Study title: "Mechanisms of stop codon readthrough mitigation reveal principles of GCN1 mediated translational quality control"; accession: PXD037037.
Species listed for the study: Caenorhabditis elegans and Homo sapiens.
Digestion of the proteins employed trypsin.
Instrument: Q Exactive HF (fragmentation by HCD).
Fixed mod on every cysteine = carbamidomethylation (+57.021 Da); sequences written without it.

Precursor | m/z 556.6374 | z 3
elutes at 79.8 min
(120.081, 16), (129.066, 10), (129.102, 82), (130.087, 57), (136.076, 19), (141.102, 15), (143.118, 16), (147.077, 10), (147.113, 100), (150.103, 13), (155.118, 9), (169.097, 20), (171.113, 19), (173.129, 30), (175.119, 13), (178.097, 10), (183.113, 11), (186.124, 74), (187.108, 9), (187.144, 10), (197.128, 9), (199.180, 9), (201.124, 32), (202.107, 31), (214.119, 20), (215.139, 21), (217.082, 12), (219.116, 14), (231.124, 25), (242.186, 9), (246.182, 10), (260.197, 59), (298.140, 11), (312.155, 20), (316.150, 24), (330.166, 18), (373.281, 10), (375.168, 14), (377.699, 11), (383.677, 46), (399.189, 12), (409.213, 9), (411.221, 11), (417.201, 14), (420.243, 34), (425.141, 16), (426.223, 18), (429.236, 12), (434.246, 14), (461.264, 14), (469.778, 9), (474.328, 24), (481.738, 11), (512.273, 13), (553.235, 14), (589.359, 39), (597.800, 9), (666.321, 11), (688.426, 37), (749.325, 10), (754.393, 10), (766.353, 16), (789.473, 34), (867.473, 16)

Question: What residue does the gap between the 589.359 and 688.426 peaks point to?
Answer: The two peaks differ by 99.067; this matches valine (V), residue mass 99.068.

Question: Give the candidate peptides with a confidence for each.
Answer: NVKHN(+0.98)GDLTVDTIIK (high, 95%)

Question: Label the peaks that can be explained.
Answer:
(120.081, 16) [unknown], (129.066, 10) [unknown], (129.102, 82) [y1-H2O], (130.087, 57) [y1-NH3], (136.076, 19) [unknown], (141.102, 15) [unknown], (143.118, 16) [unknown], (147.077, 10) [unknown], (147.113, 100) [y1], (150.103, 13) [unknown], (155.118, 9) [unknown], (169.097, 20) [unknown], (171.113, 19) [unknown], (173.129, 30) [int(TV-CO)], (175.119, 13) [unknown], (178.097, 10) [unknown], (183.113, 11) [int(TV-H2O)], (186.124, 74) [a2], (187.108, 9) [unknown], (187.144, 10) [y3++], (197.128, 9) [int(LT-H2O)], (199.180, 9) [unknown], (201.124, 32) [int(TV)], (202.107, 31) [unknown], (214.119, 20) [b2], (215.139, 21) [int(LT)], (217.082, 12) [int(DT)], (219.116, 14) [unknown], (231.124, 25) [unknown], (242.186, 9) [y2-H2O], (246.182, 10) [unknown], (260.197, 59) [y2], (298.140, 11) [int(TVD-H2O)], (312.155, 20) [int(DLT-H2O)], (316.150, 24) [int(TVD)], (330.166, 18) [int(DLT)], (373.281, 10) [y3], (375.168, 14) [b7-NH3++], (377.699, 11) [unknown], (383.677, 46) [b7++], (399.189, 12) [unknown], (409.213, 9) [unknown], (411.221, 11) [unknown], (417.201, 14) [int(TVDT)], (420.243, 34) [unknown], (425.141, 16) [int(HN(+0.98)GD)], (426.223, 18) [unknown], (429.236, 12) [int(DLTV)], (434.246, 14) [unknown], (461.264, 14) [b4-H2O], (469.778, 9) [unknown], (474.328, 24) [y4], (481.738, 11) [b9-H2O++], (512.273, 13) [unknown], (553.235, 14) [unknown], (589.359, 39) [y5], (597.800, 9) [unknown], (666.321, 11) [unknown], (688.426, 37) [y6], (749.325, 10) [b7-NH3], (754.393, 10) [unknown], (766.353, 16) [b7], (789.473, 34) [y7], (867.473, 16) [unknown]